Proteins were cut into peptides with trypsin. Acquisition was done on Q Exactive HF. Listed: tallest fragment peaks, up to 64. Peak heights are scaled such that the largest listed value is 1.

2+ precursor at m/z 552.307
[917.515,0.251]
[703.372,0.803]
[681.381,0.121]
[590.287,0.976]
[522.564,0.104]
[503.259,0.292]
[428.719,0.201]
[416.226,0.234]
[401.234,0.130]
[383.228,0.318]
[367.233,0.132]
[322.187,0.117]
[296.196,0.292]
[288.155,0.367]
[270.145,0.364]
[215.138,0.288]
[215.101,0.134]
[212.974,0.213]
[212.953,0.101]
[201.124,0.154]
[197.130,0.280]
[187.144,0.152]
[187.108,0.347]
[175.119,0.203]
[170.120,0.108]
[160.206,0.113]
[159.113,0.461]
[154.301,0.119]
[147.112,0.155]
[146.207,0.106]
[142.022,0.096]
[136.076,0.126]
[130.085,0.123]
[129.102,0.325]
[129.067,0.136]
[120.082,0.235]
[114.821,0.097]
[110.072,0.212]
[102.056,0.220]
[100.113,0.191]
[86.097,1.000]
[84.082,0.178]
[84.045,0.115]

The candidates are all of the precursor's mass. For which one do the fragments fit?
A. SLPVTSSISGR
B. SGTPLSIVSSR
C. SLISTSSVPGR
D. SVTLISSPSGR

D, sequence SVTLISSPSGR.

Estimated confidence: almost certain
Interpreted peaks: [(175.119, "y(1) +R"), (416.226, "y(4) +PSG"), (503.259, "y(5) +S"), (590.287, "y(6) +S"), (703.372, "y(7) +I"), (917.515, "y(9) +TL"), (187.108, "b(2) +SV"), (288.155, "b(3) +T"), (401.234, "b(4) +L"), (270.145, "b(3)-H2O"), (383.228, "b(4)-H2O"), (159.113, "a(2)"), (187.144, "internal TL-CO"), (197.130, "internal TL-H2O"), (201.124, "internal VT"), (215.138, "internal TL"), (86.097, "immonium L/I")]